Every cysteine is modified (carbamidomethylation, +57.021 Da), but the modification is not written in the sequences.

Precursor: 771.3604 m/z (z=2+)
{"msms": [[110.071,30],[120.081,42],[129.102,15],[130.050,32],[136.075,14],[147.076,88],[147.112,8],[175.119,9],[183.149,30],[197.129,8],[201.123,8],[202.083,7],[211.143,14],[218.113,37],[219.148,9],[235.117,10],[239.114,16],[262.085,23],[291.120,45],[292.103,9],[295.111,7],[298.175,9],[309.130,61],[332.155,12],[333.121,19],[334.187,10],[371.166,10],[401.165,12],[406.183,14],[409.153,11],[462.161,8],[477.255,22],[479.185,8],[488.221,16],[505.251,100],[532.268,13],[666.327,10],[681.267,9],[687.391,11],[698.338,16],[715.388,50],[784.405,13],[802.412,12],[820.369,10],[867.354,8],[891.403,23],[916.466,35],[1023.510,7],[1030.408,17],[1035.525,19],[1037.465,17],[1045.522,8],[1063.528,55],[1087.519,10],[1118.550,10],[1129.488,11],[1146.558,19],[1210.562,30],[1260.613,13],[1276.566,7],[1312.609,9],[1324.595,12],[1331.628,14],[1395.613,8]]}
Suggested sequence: GLLEVYEEM[+15.9949]NSNK - 90%
PTMs: oxidation on M9
Calculated mass: 1540.7079 Da
Error: -1.1 ppm
Explained intensity: 6%
Bonds covered: 4 of 12
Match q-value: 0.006
Organism: Sordaria macrospora
Fragment matches: 129.102 [y1-H2O]; 136.075 [immonium Y]; 147.112 [y1]; 867.354 [y7]; 1030.408 [y8]; 1129.488 [y9]; 1395.613 [b12]

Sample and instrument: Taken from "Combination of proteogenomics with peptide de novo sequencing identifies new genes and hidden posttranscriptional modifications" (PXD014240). The sample was prepared from Sordaria macrospora. Recorded for this sample: strain: R19027 (wild type); genotype: wild type; genome: PRJNA391581; material: mycelium; time: 7 days; medium: BMM liquid medium; method: trypsin digestion, pH 8. Proteins were cut into peptides with trypsin.